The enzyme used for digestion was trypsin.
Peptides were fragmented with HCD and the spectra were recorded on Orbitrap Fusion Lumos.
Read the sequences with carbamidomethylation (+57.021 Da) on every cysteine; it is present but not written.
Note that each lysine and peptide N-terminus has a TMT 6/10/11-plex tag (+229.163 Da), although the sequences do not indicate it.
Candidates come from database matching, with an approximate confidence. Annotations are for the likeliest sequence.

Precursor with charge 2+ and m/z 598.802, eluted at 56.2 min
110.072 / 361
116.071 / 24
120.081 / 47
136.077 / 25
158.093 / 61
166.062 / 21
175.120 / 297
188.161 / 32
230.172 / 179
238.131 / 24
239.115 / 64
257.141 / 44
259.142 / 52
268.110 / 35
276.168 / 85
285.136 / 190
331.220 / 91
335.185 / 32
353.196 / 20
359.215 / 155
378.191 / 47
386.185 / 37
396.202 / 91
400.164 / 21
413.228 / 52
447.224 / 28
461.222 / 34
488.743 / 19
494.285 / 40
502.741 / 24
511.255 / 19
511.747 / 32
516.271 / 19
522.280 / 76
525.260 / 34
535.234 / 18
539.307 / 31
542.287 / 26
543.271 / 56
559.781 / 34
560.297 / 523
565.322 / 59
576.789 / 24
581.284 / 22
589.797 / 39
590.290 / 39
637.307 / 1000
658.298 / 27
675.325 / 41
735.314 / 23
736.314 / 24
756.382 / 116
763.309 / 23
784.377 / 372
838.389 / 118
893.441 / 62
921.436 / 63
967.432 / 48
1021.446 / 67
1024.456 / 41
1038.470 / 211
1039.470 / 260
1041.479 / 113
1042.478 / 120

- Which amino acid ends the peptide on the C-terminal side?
  R (arginine).

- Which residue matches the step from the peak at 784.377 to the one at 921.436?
  The match is histidine (H): gap 137.059, residue mass 137.059.

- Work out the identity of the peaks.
  y1 (175.120), y2 (276.168), y3 (413.228), y4 (560.297), y5 (675.325), y6 (838.389), b1 (359.215), b2 (522.280), b3 (637.307), b4 (784.377), b5 (921.436), b5++ (461.222), b6++ (511.747), y1-NH3 (158.093), y2-NH3 (259.142), y3-NH3 (396.202), y4-H2O (542.287), y4-NH3 (543.271), y5-NH3 (658.298), b6-H2O++ (502.741), a1 (331.220), a2 (494.285), a4 (756.382), a5 (893.441), p-H2O++ (589.797), p-NH3++ (590.290), internal HT (239.115), internal FH-CO (257.141), internal FH (285.136), internal FHT (386.185), internal DFH (400.164), imm. H (110.072), imm. F (120.081), imm. Y (136.077), intact tag (230.172)

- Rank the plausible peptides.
  EYDFHTR, 99%

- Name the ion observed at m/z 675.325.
  Peak at m/z 675.325, assigned y5: the last 5 residues (DFHTR), charge 1+.

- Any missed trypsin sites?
  None.